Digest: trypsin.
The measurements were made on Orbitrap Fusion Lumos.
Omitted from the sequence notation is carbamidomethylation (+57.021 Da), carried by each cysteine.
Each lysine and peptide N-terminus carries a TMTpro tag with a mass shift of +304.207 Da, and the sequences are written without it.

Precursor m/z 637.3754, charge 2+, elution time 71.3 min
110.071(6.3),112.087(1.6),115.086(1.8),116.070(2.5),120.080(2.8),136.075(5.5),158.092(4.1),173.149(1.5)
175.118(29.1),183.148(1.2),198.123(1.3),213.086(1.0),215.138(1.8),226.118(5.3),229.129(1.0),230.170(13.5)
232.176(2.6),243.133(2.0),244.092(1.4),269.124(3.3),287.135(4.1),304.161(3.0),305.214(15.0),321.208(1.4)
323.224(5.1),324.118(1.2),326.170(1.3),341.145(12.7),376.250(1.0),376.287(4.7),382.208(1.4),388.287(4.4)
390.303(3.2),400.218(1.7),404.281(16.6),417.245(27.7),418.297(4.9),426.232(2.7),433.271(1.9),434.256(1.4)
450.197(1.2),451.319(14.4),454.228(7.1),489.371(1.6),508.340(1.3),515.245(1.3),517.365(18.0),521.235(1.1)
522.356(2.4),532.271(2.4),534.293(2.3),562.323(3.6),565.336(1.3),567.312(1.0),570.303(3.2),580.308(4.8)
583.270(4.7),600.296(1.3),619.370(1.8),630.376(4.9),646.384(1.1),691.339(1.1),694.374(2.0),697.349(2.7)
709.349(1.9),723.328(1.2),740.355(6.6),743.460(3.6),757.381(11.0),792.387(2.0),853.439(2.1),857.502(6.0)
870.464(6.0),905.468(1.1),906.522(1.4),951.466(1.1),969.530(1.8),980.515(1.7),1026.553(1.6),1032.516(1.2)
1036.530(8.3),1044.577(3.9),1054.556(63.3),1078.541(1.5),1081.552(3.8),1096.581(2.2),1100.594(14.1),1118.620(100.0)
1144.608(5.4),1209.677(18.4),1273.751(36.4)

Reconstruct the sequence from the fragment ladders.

The 2+ precursor ion, m/z 637.3754, has neutral mass 1272.736 Da.

y series from the C-terminal end, starting value H2O + H+ (19.018):
y1 175.118: +156.100 = R
y2 304.161: +129.043 = E
y3 417.245: +113.084 = L/I
y4 532.271: +115.026 = D
y6 757.381: +225.110 = possibly P + Q (order not shown)
y7 870.464: +113.083 = L/I
Step from the final y ion to the whole peptide (MH+): 403.28 = V with the terminal +304.21

b ions in order from the N-terminus, measured from a proton (1.007):
b1 404.281: +403.274 = V with the terminal +304.21
b2 517.365: +113.084 = L/I
b ion 857.502: +340.137 = an unassigned stretch
Gap between the last b ion and the whole peptide (MH+, less water): 398.23 = an unassigned stretch

These singly charged ions give only part of the sequence: VL[225.110 Da]DLER. I and L are not distinguished.

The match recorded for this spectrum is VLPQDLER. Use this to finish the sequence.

225.110 = PQ (calculated 225.111)
The peptide's calculated mass is 1272.736 Da.

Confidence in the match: secure, 99%
Peak assignments: 175.118 y1, 417.245 y3, 517.365 b2, 404.281 b1, 305.214 cleaved tag, 341.145 int(PQD), 757.381 y6, 454.228 int(LPQD), 740.355 y6-NH3, 857.502 b5, 870.464 y7, 583.270 int(PQDLE), 376.287 a1, 287.135 y2-NH3, 158.092 y1-NH3, 304.161 y2, 532.271 y4, 853.439 y7-NH3, 400.218 y3-NH3, 489.371 a2, 112.087 Imm-R-NH3, 515.245 y4-NH3